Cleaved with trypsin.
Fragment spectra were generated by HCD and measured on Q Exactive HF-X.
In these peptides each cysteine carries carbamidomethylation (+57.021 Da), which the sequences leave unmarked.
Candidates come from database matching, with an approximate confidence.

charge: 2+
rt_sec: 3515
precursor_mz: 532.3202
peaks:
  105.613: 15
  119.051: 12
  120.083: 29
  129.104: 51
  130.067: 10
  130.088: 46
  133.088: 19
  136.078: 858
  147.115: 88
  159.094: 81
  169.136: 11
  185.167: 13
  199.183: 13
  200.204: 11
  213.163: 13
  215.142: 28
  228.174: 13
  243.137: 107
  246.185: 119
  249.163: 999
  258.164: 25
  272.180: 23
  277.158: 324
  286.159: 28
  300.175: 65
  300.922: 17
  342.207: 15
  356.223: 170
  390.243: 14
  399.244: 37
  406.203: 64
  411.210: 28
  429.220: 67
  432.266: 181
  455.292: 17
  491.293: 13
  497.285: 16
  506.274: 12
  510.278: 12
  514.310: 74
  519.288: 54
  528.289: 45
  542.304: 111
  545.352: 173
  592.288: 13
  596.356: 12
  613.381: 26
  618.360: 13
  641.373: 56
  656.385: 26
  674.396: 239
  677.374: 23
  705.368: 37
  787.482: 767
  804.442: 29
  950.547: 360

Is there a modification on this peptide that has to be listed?
The answer is no.

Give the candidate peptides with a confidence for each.
IYLELWVK
Est. probability: 99%

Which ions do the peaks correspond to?
129.104 y1-H2O, 130.088 y1-NH3, 136.078 imm Y, 147.115 y1, 159.094 imm W, 215.142 internal-LE-CO, 228.174 y2-H2O, 243.137 internal-LE, 246.185 y2, 249.163 a2, 258.164 internal-WV-CO, 272.180 internal-LW-CO, 277.158 b2, 286.159 internal-WV, 300.175 internal-LW, 356.223 internal-LEL, 390.243 b3, 399.244 internal-LWV, 406.203 internal-YLE, 411.210 internal-ELW-H2O, 429.220 internal-ELW, 432.266 y3, 491.293 a4, 519.288 b4, 528.289 internal-ELWV, 542.304 internal-LELW, 545.352 y4, 656.385 y5-H2O, 674.396 y5, 787.482 y6, 950.547 y7

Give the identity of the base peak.
The peak at m/z 249.163 is the ion a2, which here means the first 2 residues (IY), charge 1+, minus CO.

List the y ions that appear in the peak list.
y1, y2, y3, y4, y5, y6 and y7.

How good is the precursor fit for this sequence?
That is an error of +13.6 ppm, since the calculated m/z is 532.3130.

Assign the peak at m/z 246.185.
The annotation at m/z 246.185 is y2, which stands for the last 2 residues (VK), charge 1+.